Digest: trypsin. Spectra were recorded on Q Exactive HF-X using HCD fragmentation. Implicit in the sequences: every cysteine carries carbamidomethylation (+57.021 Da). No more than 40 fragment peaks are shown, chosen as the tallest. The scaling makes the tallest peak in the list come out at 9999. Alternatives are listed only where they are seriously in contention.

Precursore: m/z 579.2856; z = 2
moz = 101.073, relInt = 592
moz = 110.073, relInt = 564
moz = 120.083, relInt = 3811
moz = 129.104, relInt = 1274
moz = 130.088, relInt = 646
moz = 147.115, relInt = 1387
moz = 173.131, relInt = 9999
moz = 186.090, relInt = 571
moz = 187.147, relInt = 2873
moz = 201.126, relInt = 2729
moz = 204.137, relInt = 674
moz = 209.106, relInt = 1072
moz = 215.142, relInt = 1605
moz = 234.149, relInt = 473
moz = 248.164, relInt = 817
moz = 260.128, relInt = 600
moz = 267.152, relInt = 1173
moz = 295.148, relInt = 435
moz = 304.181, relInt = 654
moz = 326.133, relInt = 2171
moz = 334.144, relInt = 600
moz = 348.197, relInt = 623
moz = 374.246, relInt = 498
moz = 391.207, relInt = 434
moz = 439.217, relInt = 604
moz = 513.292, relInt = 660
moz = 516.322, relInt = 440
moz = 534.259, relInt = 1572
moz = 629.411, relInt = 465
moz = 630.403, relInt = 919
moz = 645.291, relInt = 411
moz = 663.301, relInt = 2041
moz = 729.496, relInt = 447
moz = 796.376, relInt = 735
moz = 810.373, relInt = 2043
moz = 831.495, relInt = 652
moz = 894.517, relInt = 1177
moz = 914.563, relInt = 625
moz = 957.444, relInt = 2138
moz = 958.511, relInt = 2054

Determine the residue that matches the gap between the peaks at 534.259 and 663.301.
Gap 129.042: glutamate (E), residue mass 129.043.

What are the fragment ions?
147.12: y1 +K, 534.26: y5, 663.30: y6 +E, 810.37: y7 +F, 957.44: y8 +F, 201.13: b2 +SL, 348.20: b3 +F, 129.10: y1-H2O, 130.09: y1-NH3, 645.29: y6-H2O, 173.13: a2, 267.15: internal FF-CO, 295.15: internal FF, 334.14: internal FEG, 120.08: immonium F

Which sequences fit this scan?
SLFFEGSNEK (prob. 99%)

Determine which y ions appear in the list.
y1, y5, y6, y7 and y8.

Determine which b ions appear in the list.
b2 and b3.

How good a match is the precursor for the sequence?
Error in ppm: +14.3 (calculated m/z 579.2773).